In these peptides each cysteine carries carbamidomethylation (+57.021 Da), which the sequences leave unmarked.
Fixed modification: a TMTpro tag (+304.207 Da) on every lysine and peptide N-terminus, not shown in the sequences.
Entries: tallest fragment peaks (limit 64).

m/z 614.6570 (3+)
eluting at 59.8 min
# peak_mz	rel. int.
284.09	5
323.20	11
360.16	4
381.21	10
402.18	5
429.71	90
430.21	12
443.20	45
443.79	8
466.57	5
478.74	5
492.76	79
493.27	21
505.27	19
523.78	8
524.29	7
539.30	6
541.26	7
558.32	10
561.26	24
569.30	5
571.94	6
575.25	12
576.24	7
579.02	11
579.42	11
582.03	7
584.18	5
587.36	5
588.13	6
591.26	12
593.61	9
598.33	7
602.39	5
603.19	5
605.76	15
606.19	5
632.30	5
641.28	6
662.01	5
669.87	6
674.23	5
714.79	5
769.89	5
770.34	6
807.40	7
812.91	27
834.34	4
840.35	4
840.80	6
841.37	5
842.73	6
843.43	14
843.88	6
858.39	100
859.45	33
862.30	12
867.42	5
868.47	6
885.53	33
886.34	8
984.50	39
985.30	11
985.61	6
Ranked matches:
#1 EAPPADVPSLGEAER, 99%
Modifications: only the fixed ones
Bonds covered: 8 of 14
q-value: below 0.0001
Peak annotations:
561.26	y5
674.23	y6
381.21	y7^2
858.39	y8
429.71	y8^2
505.27	b2
602.39	b3
885.53	b6
443.20	b6^2
984.50	b7
492.76	b7^2
541.26	b8^2
641.28	b10^2
769.89	b13^2
840.35	y8-18
867.42	b6-18
859.45	y8+i
886.34	b6+i
985.30	b7+i

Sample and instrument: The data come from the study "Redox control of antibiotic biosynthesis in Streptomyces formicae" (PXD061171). This one is from Streptomyces formicae. Conditions of this sample: material: whole-cell biomass; medium: SFM agar; time: 5 days growth. The peptides come from proteins digested with trypsin. Acquisition details: instrument Orbitrap Eclipse, fragmentation CID. Fragment masses are of low resolution, good to about 0.5 m/z.